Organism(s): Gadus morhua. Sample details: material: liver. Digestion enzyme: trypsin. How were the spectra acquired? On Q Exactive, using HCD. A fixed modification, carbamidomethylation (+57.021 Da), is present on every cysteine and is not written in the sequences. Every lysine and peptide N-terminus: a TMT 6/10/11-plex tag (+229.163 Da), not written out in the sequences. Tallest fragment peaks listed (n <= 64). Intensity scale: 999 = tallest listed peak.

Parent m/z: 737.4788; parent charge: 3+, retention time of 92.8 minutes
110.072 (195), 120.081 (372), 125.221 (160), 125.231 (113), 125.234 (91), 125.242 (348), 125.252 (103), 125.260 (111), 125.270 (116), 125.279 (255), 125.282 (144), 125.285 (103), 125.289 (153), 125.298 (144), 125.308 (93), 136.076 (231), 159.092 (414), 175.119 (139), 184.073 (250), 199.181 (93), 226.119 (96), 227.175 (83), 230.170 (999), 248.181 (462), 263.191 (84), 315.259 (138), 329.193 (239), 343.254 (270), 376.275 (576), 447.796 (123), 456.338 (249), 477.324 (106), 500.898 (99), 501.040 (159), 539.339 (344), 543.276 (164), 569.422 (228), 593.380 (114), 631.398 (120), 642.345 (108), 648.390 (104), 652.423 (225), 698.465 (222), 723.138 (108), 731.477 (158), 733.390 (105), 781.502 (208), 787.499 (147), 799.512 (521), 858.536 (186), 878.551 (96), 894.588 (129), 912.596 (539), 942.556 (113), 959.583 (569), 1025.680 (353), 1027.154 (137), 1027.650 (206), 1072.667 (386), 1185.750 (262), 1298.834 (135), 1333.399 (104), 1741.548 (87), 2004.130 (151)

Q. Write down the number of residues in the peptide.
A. Length: 16 residues.

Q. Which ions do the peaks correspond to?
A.
175.12  y1 +R
329.19  y3 +PG
787.50  y5 +TK
858.54  y6 +A
959.58  y7 +T
1072.67  y8 +L
1185.75  y9 +L
593.38  y9^2
1298.83  y10 +L
343.25  b1 +L
456.34  b2 +L
569.42  b3 +L
698.47  b4 +E
799.51  b5 +T
912.60  b6 +L
1025.68  b7 +L
942.56  y7-NH3
781.50  b5-H2O
894.59  b6-H2O
315.26  a1
731.48  precursor-H2O^3
631.40  TATK internal
230.17  tag ion

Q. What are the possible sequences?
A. LLLETLLLLTATKPGR [99%]

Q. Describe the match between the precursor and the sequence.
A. m/z calculated: 737.4799. Resulting error: -1.5 ppm.

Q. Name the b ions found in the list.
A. b1, b2, b3, b4, b5, b6 and b7.